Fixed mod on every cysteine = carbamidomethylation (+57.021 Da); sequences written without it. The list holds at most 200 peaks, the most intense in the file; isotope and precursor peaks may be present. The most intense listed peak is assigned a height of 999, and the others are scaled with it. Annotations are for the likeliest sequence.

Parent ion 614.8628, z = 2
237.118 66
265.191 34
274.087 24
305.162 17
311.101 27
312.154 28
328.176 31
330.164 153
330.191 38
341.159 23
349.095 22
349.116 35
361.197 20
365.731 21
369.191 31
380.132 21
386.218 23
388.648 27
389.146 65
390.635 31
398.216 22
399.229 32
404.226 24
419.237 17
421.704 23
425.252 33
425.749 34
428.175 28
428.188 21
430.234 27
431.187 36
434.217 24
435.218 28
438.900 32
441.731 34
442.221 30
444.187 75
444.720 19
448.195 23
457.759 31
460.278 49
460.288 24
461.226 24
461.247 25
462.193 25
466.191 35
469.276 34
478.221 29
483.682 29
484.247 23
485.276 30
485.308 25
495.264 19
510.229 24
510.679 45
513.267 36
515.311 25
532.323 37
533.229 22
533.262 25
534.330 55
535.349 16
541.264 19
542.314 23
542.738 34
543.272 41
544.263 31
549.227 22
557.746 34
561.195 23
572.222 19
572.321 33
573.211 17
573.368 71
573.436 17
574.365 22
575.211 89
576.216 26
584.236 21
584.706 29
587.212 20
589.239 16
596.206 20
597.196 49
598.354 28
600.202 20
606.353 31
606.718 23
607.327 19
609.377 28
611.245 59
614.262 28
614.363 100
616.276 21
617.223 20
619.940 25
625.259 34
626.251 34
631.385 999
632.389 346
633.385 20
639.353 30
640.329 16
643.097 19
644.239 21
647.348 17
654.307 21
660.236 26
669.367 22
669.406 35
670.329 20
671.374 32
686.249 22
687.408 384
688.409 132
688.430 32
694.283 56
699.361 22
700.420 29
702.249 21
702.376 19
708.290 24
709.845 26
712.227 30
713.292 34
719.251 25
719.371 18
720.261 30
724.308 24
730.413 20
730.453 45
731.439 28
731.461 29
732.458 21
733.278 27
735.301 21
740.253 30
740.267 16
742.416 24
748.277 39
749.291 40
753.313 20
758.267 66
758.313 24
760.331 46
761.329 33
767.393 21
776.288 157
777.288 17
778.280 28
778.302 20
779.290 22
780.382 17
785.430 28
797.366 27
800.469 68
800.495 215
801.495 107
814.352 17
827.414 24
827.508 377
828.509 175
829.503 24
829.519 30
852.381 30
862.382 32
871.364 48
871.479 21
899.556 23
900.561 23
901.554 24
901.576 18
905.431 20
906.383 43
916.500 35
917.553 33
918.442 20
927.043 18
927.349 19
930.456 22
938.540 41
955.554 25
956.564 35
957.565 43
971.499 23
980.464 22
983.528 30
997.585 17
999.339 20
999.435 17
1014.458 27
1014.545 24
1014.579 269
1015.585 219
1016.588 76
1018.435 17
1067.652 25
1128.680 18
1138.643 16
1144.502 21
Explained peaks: 460.288: y4 | 573.368: y5 | 687.408: y6 | 800.495: y7 | 899.556: y8 | 1014.579: y9 | 330.164: b3 | 542.314: b5 | 669.406: y6-H2O | 312.154: b3-H2O | 606.353: parent-NH3^2+ | 688.409: y6 isotope | 801.495: y7 isotope | 900.561: y8 isotope | 1015.585: y9 isotope | 1016.588: y9 2nd isotope
Rank 1: TLDVLNITIAR [0.99]
Formula: C54H97N15O17
Precursor error: -6.2 ppm
Intensity explained: 20%
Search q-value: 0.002
Order not shown by the fragments: T1-L2, T8-R11
Probable second peptide in the scan: TYYM[Oxidation]SGGLQPVPIVFR, charge 3, m/z 615.31; its peaks: 575.211: b4 | 631.385: y5 | 730.453: y6 | 776.288: b7 | 827.508: y7

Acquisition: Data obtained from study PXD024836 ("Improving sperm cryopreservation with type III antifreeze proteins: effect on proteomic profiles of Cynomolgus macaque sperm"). Conditions of this sample: organism: Macaca fascicularis; material: sperm. Protease: trypsin. Spectrometer: timsTOF Pro.